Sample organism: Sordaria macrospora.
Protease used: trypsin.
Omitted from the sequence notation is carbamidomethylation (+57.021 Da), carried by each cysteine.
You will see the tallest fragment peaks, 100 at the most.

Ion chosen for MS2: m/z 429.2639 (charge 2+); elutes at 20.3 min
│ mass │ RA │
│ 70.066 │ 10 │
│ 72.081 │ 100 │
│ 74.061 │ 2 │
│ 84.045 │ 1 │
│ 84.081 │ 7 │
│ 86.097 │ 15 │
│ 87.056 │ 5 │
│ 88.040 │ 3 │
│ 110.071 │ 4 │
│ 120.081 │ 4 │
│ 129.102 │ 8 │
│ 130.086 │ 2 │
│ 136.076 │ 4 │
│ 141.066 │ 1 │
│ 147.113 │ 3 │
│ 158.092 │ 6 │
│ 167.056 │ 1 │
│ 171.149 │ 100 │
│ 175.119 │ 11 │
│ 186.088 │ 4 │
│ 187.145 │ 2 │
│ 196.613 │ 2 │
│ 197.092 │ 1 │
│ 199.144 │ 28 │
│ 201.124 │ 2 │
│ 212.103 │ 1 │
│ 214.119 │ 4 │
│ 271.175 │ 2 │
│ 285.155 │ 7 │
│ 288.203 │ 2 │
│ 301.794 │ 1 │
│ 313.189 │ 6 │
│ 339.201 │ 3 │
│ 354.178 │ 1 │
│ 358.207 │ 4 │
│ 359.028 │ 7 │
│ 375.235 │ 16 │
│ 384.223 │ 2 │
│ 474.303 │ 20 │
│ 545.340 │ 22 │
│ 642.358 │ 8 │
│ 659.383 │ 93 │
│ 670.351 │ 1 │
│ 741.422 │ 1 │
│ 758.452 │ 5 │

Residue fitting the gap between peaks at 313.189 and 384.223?
Gap 71.034: alanine (A), residue mass 71.037.

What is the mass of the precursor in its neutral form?
856.513 Da, found by subtracting 1.00728 from the m/z and multiplying the difference by 2.

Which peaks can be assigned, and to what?
y1 +R: 175.119
y2 +I: 288.203
y3 +S: 375.235
y4 +V: 474.303
y5 +A: 545.340
y6 +N: 659.383
y7 +V: 758.452
b2 +VV: 199.144
b3 +N: 313.189
b4 +A: 384.223
y1-17: 158.092
y2-17: 271.175
y3-17: 358.207
y6-17: 642.358
y7-17: 741.422
a2: 171.149
internal NA: 186.088
internal SI: 201.124
internal VN: 214.119
internal VNA: 285.155
imm(V): 72.081
imm(L/I): 86.097
imm(N): 87.056

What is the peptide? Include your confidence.
VVNAVSIR (confidence 99%)

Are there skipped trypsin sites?
No.

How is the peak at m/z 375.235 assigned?
The annotation at m/z 375.235 is y3, which stands for the last 3 residues (SIR), charge 1+.